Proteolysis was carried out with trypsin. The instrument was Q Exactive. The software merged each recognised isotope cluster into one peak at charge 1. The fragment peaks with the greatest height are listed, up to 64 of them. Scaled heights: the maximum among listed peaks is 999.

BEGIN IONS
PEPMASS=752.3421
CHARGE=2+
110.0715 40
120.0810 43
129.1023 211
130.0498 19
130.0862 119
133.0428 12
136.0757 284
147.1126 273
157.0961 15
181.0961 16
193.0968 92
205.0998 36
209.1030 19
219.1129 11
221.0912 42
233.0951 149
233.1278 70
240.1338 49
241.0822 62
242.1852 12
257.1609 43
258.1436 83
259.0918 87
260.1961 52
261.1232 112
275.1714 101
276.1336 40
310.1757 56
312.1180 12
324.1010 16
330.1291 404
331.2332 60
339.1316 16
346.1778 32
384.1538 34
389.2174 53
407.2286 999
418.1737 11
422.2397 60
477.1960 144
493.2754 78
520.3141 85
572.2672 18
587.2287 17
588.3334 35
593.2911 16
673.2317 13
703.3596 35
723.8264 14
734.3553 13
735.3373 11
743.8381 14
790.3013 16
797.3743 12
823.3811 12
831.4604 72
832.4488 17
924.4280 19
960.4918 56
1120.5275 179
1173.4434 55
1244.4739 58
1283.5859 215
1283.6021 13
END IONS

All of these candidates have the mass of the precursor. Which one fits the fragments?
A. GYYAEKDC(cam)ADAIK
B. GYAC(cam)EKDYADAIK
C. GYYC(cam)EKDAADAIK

GYYC(cam)EKDAADAIK, choice C. The number of matched b and y ions is 11 for A, 9 for B and 16 for C.

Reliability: 0.99
Fragment matches: y1+ at 147.1126, y2+ at 260.1961, y3+ at 331.2332, y6+ at 588.3334, y7+ at 703.3596, y8+ at 831.4604, y9+ at 960.4918, y10+ at 1120.5275, y11+ at 1283.5859, y12++ at 723.8264, b2+ at 221.0912, b3+ at 384.1538, b5+ at 673.2317, b10+ at 1173.4434, b10++ at 587.2287, b11+ at 1244.4739, y1-H2O+ at 129.1023, y1-NH3+ at 130.0862, y2-H2O+ at 242.1852, y8-H2O++ at 407.2286, a2+ at 193.0968, int. EK-H2O at 240.1338, int. EK at 258.1436, int. YC(cam) at 324.1010, int. C(cam)EK at 418.1737, Imm-C(cam) at 133.0428, Imm-Y at 136.0757